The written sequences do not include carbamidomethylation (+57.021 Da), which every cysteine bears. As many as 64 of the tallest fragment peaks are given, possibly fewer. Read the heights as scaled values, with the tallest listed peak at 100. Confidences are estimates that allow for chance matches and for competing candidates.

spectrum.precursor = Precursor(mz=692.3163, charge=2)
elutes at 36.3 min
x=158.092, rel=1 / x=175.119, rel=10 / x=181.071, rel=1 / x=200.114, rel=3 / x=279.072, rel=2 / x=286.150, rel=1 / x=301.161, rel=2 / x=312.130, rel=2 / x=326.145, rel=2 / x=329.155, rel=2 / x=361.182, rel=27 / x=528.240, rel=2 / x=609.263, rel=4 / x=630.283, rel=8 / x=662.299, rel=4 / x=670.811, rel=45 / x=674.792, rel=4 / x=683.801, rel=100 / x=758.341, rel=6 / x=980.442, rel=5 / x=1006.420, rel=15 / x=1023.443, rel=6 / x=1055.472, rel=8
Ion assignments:
175.119  y1
361.182  y3
630.283  y6
758.341  y7
1055.472  y10
528.240  y10(2+)
200.114  b1
329.155  b2
1023.443  b9
158.092  y1-17
286.150  y2-18
312.130  b2-17
609.263  b5-17
1006.420  b9-17
301.161  a2
683.801  p-17(2+)
Interpretation: (+43.01)-REPAEQPGDGER
ID confidence: 90%
Not ruled out: -
Modifications: carbamylation on the N-terminus
Chemical formula: C54H86N20O23
Mass error: +0.4 ppm
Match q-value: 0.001
Observed mass: 1382.618 Da

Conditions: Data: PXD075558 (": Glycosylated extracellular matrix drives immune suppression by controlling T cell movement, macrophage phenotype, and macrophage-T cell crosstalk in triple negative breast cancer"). Organism of origin: Homo sapiens. Proteins were cut into peptides with trypsin. Instrument for these spectra: Q Exactive.